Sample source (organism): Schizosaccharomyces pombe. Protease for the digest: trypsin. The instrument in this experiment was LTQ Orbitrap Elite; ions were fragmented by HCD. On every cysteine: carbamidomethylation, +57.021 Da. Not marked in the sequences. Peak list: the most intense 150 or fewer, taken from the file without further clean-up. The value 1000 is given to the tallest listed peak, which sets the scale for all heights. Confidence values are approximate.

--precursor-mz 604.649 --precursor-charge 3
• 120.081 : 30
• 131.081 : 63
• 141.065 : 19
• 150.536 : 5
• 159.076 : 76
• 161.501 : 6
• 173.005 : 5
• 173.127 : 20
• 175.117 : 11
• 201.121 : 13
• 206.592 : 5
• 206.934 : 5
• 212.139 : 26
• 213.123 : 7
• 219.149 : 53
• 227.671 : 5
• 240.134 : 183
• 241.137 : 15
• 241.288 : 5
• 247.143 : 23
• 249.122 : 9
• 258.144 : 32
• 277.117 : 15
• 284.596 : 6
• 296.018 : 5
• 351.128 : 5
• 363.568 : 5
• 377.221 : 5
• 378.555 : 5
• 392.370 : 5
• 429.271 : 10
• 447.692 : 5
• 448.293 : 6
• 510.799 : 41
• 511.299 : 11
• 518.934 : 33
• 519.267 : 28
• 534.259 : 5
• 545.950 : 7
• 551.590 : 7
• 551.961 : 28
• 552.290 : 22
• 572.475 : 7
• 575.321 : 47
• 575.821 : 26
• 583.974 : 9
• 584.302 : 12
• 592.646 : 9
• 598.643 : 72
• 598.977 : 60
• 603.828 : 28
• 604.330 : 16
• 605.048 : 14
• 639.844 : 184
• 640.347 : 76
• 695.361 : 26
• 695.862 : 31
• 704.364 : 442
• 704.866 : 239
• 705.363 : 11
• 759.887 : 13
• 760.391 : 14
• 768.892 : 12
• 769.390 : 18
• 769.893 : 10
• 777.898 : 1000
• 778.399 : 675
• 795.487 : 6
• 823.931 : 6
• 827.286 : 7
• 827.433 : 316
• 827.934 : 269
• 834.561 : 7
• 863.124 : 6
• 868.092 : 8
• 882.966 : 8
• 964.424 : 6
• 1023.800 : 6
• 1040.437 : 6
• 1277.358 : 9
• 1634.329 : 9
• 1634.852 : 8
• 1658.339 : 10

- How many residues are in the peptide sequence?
  The peptide is 15 residues long.

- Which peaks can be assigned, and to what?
  120.081: imm F, 131.081: a(2), 141.065: b(2)-H2O, 159.076: b(2), 173.127: int(TV-CO), 175.117: y(1), 201.121: int(TV), 219.149: int(VF-CO), 240.134: b(3)-H2O, 241.137: b(3)-H2O M+1, 247.143: int(VF), 249.122: int(FE-CO), 258.144: b(3), 277.117: int(FE), 429.271: y(7)^2+, 510.799: y(8)^2+, 511.299: y(8)^2+ M+1, 518.934: y(12)^3+, 519.267: y(12)^3+ M+1, 534.259: b(5), 551.961: y(13)^3+, 575.321: y(9)^2+, 575.821: y(9)^2+ M+1, 598.643: precursor-H2O^3+, 598.977: precursor-H2O^3+ M+1, 639.844: y(10)^2+, 640.347: y(10)^2+ M+1, 695.361: y(11)-H2O^2+, 695.862: y(11)-H2O^2+ M+1, 704.364: y(11)^2+, 704.866: y(11)^2+ M+1, 705.363: y(11)^2+ M+2, 768.892: y(12)-H2O^2+, 769.390: y(12)-NH3^2+, 769.893: y(12)-NH3^2+ M+1, 777.898: y(12)^2+, 778.399: y(12)^2+ M+1, 827.433: y(13)^2+, 827.934: y(13)^2+ M+1

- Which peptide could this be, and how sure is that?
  {"GTVFEEEYLVNSLRR": "confident, 99%"}